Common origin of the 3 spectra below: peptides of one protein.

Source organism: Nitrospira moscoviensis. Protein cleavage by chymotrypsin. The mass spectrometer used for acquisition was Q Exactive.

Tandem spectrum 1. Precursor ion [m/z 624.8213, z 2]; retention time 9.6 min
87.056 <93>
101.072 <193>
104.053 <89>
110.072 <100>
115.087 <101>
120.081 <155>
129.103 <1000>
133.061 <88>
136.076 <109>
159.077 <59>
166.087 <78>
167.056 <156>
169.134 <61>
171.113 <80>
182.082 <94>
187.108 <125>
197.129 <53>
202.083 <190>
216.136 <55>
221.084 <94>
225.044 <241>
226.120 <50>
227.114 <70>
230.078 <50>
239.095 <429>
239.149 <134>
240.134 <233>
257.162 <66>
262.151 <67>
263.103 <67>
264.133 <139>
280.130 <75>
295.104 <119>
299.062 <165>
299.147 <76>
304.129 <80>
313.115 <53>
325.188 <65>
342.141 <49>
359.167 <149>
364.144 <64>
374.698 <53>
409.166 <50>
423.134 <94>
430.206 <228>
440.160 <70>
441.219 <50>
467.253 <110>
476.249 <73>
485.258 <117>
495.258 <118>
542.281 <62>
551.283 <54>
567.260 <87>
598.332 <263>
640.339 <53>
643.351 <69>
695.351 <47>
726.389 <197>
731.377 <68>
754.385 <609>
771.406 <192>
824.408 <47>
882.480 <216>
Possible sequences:
- SRDAPVQKSNF: 99%
Interpreted peaks: y1 +F = 166.087; y2 +N = 280.130; y4 +KS = 495.258; b3 +SRD = 359.167; b4 +A = 430.206; b5++ +P = 264.133; b7 +VQ = 754.385; b8 +K = 882.480; b9++ +S = 485.258; b10++ +N = 542.281; y2-NH3 = 263.103; b2-NH3 = 227.114; b3-NH3 = 342.141; b9-H2O++ = 476.249; a7 = 726.389; internal-PVQ = 325.188; imm(N) = 87.056; imm(Q) = 101.072; imm(F) = 120.081

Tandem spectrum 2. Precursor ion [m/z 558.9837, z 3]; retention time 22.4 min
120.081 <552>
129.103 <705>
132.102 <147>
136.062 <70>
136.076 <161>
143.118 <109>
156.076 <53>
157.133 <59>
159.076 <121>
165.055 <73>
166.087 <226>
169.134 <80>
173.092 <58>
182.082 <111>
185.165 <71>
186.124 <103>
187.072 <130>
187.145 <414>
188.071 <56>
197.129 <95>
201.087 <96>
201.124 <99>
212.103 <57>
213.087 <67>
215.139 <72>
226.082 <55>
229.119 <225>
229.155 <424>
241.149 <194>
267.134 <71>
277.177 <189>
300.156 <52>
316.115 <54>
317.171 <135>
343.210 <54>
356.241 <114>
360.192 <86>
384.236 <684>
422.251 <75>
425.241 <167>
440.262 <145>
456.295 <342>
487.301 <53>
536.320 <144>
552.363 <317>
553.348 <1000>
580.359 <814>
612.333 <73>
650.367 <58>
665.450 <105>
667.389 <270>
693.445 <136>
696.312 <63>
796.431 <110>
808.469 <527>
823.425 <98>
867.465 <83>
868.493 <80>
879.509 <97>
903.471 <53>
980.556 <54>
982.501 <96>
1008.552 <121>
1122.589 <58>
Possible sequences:
- RGAVPVLDAENPPARL: 99%
Interpreted peaks: y1 +L = 132.102; y4 +PAR = 456.295; y5 +P = 553.348; y5++ = 277.177; y6 +N = 667.389; y7 +E = 796.431; y8 +A = 867.465; y9 +D = 982.501; b4 = 384.236; b5++ +P = 241.149; b6 +V = 580.359; b7 +L = 693.445; b8 +D = 808.469; b9 +A = 879.509; b9++ = 440.262; b10 +E = 1008.552; b11 +N = 1122.589; y5-NH3 = 536.320; y6-NH3 = 650.367; a4 = 356.241; a6 = 552.363; a7 = 665.450; a10 = 980.556; internal-DA-CO = 159.076; internal-VP-CO = 169.134; internal-AE-CO = 173.092; internal-DA = 187.072; internal-VP = 197.129; internal-AE = 201.087; internal-LD-CO = 201.124; internal-NP = 212.103; internal-LD = 229.119; internal-LDA = 300.156; internal-DAE = 316.115; internal-PPAR = 422.251; internal-PVLD = 425.241

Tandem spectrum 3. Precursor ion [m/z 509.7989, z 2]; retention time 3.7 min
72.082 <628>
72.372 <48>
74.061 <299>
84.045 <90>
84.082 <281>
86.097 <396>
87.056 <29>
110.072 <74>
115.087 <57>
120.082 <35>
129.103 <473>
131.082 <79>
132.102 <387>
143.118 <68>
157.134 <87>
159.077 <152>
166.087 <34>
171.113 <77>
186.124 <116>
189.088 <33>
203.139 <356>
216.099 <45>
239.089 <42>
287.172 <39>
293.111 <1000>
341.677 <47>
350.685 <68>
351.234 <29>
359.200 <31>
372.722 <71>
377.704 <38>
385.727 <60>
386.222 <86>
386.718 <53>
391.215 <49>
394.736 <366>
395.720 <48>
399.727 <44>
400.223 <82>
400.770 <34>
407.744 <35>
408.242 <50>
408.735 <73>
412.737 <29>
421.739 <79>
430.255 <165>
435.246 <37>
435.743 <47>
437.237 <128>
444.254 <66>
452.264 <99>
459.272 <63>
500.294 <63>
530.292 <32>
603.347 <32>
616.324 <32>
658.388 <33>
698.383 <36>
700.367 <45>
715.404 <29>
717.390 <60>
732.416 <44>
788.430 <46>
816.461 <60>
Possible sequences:
- TGKKSTNVAL: 99%
Interpreted peaks: y1 +L = 132.102; y2 +A = 203.139; y9++ = 459.272; b2 +TG = 159.077; b3 +K = 287.172; b6 +KST = 603.347; b7 +N = 717.390; b7++ = 359.200; b8 +V = 816.461; b8++ = 408.735; b9++ +A = 444.254; y7-NH3 = 715.404; b7-NH3 = 700.367; b7-NH3++ = 350.685; b8-H2O++ = 399.727; b8-NH3++ = 400.223; b9-H2O++ = 435.246; b9-NH3++ = 435.743; a1 = 74.061; a2 = 131.082; internal-VA-CO = 143.118; internal-VA = 171.113; internal-GK = 186.124; internal-ST = 189.088; internal-TN = 216.099; imm(V) = 72.082; imm(K-NH3) = 84.082; imm(L/I) = 86.097; imm(N) = 87.056

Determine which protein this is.
Pyruvate:ferredoxin oxidoreductase alpha subunit (forA, A0A0K2G835).

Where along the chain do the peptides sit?
RGAVPVLDAENPPARL (242-257), SRDAPVQKSNF (258-268), TGKKSTNVAL (415-424).

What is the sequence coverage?
Together they cover 37 out of 444 residues (8%).